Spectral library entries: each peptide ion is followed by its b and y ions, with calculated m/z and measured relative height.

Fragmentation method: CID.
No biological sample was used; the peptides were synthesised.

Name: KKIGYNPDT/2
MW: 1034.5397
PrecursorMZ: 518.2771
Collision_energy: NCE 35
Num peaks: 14
257.1972 20 b2
332.1452 140 y3
352.7081 20 b6²⁺
370.2813 40 b3
401.2345 30 b7²⁺
427.3027 20 b4
446.1881 60 y4
458.7480 999 b8²⁺
590.3661 110 b5
666.2729 10 y6
704.4090 200 b6
779.3570 60 y7
907.4520 60 y8
916.4887 40 b8

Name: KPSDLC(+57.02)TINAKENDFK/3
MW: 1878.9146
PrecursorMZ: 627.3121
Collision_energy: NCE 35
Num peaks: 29
226.1550 10 b2
294.1812 300 y2
426.2165 20 y7²⁺
428.2140 20 b4
483.2380 30 y8²⁺
523.2511 20 y4
539.7800 10 y9²⁺
541.2980 30 b5
550.7739 10 b10²⁺
590.3038 20 y10²⁺
614.8214 20 b11²⁺
652.2937 40 y5
670.3192 20 y11²⁺
679.3427 30 b12²⁺
701.3287 30 b6
726.8612 70 y12²⁺
736.3641 10 b13²⁺
780.3887 30 y6
784.3747 70 y13²⁺
793.8776 999 b14²⁺
802.3763 40 b7
827.8907 470 y14²⁺
851.4258 20 y7
867.4118 80 b15²⁺
876.4171 410 y15²⁺
915.4604 40 b8
965.4687 60 y8
1029.5034 10 b9
1100.5405 20 b10

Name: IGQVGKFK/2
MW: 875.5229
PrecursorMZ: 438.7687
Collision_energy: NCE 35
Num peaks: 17
147.1128 90 y1
171.1128 120 b2
240.1525 20 y4²⁺
292.1818 20 b6²⁺
294.1812 170 y2
299.1714 420 b3
353.7159 330 y6²⁺
382.2267 999 y7²⁺
398.2398 220 b4
422.2762 80 y3
455.2613 30 b5
479.2976 729 y4
578.3661 579 y5
583.3562 70 b6
706.4246 150 y6
730.4246 140 b7
763.4461 410 y7

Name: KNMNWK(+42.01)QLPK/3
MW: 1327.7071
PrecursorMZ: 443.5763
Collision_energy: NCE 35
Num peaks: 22
147.1128 80 y1
243.1452 80 b2
244.1656 659 y2
244.6179 80 b4²⁺
328.2105 260 y5²⁺
337.6576 80 b5²⁺
357.2496 230 y3
374.1856 60 b3
421.2502 579 y6²⁺
422.7104 629 b6²⁺
478.2716 200 y7²⁺
485.3082 699 y4
486.7396 260 b7²⁺
488.2286 230 b4
543.2817 549 b8²⁺
591.8080 110 b9²⁺
600.8134 999 y9²⁺
655.4138 270 y5
674.3079 140 b5
844.4134 40 b6
955.5359 10 y7
972.4720 10 b7

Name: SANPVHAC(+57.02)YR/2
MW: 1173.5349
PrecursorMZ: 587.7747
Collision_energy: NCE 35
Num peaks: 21
273.1194 40 b3
338.1823 30 y2
339.1719 50 b7²⁺
353.6581 180 y5²⁺
370.1721 40 b4
403.1923 20 y6²⁺
451.7187 999 y7²⁺
469.2405 70 b5
498.2129 130 y3
500.7189 100 b9²⁺
508.7402 719 y8²⁺
544.2587 50 y9²⁺
569.2501 400 y4
606.2994 120 b6
677.3365 70 b7
706.3090 619 y5
805.3774 100 y6
837.3672 30 b8
902.4301 709 y7
1000.4305 40 b9
1016.4731 30 y8

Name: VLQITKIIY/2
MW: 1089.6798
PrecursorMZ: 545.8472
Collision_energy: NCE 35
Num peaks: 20
182.0812 410 y1
213.1598 120 b2
268.6758 20 y4²⁺
295.1652 490 y2
341.2183 210 b3
342.2262 50 b6²⁺
398.7682 130 b7²⁺
408.2493 30 y3
439.7709 280 y7²⁺
454.3024 250 b4
455.3102 480 b8²⁺
496.3130 60 y8²⁺
536.3442 549 y4
555.3501 70 b5
637.3920 210 y5
683.4450 70 b6
750.4760 300 y6
796.5291 999 b7
878.5346 220 y7
909.6132 989 b8